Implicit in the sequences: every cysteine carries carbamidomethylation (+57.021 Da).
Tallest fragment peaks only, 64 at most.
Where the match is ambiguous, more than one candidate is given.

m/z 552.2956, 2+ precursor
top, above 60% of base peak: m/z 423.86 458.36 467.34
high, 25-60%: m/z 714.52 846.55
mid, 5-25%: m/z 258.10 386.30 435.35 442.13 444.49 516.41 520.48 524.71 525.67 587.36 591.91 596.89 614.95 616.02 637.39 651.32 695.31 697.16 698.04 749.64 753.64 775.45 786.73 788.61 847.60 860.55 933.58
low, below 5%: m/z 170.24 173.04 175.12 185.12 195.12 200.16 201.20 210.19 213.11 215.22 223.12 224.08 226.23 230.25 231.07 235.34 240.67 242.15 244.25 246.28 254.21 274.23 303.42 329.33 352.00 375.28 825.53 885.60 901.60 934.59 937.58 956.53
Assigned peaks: y9^2 = 467.34, y9-H2O^2 = 458.36, y8^2 = 423.86, y8 = 846.55, y7 = 749.64, y4 = 386.30, y8 isotope = 847.60, b3 = 258.10, y9 = 933.58, b5 = 442.13, b6-H2O = 587.36, b8 = 775.45, y7^2 = 375.28, y2-H2O = 254.21, y3 = 329.33, a10 = 901.60, y9 isotope = 934.59, y1 = 175.12
Leading candidate: GLSPSYLGGPR [99%]
Mods: none
Formula: C49H78N14O15
Calculated mass: 1102.5771 Da
Matched intensity: 61%
Cleavages seen: 7 of 10
From protein: Death-inducer obliterator 1 (Dido1, Q8C9B9)
Protein's organism: Mus musculus
Measured neutral mass: 1102.577 Da

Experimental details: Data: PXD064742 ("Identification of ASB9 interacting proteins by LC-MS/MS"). Sample from Mus musculus. Sample conditions: material: testis lysate; treatment: immunoprecipitation with anti-ASB9 antibody; extract: ASB9 immunoprecipitate, in-gel digest. Proteolysis was carried out with trypsin. The instrument in this experiment was LTQ Orbitrap Velos. Fragments were measured at unit resolution, so match them within 0.5 m/z.